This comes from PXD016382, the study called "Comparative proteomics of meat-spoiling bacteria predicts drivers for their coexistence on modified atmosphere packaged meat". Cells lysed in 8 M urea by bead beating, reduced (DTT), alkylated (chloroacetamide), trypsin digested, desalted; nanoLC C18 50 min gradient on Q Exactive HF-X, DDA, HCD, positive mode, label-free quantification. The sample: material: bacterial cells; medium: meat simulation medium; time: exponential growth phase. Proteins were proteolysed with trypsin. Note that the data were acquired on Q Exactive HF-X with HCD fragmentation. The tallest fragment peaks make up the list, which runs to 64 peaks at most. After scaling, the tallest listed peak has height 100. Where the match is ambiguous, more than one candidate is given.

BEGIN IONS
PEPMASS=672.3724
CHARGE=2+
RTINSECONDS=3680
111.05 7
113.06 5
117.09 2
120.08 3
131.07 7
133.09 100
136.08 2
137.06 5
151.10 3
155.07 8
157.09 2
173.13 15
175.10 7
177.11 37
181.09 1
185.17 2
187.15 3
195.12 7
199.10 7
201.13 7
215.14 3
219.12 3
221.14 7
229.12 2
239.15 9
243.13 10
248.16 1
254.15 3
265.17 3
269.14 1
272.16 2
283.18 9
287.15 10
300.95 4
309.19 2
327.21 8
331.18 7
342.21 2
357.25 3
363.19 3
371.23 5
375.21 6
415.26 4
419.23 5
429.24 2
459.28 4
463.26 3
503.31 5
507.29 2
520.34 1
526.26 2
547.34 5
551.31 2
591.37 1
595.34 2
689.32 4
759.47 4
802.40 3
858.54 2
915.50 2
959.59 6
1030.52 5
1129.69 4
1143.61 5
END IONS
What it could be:
- SIIDLLYYTDK [90%]
Monoisotopic mass: 1342.7020 Da | Mass error: +21.0 ppm | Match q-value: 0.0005 | Neutral mass: 1342.730 Da | Order not fixed by the main ion series: S1-I2, T9-K11
Fragment ions:
a2: 173.13
b2: 201.13
y9: 1143.61
y8: 1030.52
y5: 689.32
y3: 363.19
y6: 802.40
y4: 526.26
Y immonium: 136.08
y7: 915.50
b4: 429.24